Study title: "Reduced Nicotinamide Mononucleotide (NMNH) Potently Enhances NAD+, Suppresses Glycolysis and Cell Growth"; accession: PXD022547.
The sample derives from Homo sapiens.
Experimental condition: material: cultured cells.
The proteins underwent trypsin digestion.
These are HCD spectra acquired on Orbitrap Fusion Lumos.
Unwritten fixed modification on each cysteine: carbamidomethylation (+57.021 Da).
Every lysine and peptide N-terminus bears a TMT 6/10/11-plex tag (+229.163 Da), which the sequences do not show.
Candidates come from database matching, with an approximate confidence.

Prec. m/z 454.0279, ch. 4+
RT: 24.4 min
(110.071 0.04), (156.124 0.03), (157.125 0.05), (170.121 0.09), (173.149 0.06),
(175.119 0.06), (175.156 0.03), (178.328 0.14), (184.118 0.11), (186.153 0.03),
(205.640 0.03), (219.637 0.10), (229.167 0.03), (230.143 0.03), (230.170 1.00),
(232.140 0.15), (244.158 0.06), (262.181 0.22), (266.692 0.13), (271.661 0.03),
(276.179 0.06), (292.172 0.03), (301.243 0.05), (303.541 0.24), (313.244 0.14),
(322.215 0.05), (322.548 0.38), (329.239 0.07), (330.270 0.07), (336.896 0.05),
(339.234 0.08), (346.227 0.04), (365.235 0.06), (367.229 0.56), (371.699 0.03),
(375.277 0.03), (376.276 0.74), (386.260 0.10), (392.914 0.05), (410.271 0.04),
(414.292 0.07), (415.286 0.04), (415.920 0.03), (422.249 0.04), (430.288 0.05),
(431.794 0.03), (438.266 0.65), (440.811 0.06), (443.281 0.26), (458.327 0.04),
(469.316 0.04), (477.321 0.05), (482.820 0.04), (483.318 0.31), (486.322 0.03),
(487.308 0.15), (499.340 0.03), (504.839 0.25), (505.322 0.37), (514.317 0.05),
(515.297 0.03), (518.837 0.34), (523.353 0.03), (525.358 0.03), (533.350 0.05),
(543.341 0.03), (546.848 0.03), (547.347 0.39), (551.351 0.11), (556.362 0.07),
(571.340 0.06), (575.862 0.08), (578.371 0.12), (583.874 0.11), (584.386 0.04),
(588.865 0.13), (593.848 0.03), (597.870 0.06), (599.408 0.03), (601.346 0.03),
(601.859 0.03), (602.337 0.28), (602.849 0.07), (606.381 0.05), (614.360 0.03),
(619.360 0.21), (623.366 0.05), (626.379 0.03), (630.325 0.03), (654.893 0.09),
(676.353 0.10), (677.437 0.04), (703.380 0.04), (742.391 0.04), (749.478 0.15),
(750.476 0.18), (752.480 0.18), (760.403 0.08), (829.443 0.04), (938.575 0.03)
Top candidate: HALKGAGTNEK (confident)
Mods: only the fixed ones; Molecular formula: C71[13C]12H140N19[15N]3O22; Error: -0.1 ppm; Intensity explained: 61%; Protein match: Annexin A5 (ANXA5, P08758); Species: Homo sapiens; Precursor neutral mass: 1812.082 Da; Order not fixed by the main ion series: none
Peak identities: y1 at 376.276, y2 at 505.322, y3 at 619.360, b1 at 367.229, b1++ at 184.118, b2 at 438.266, b2++ at 219.637, b3 at 551.351, b3++ at 276.179, b4+++ at 303.541, b5++ at 483.318, b5+++ at 322.548, b6++ at 518.837, b6+++ at 346.227, b7++ at 547.347, b7+++ at 365.235, b8++ at 597.870, b9++ at 654.893, y2-H2O at 487.308, y2-H2O++ at 244.158, y3-H2O at 601.346, y3-NH3 at 602.337, y4-NH3 at 703.380, y5-NH3 at 760.403, y8-NH3++ at 623.366, b8-H2O++ at 588.865, a1 at 339.234, a2 at 410.271, a3 at 523.353, KG internal at 415.286, KGA internal at 486.322, KGAG internal at 543.341, ALKG internal at 599.408, imm. H at 110.071, whole tag at 230.170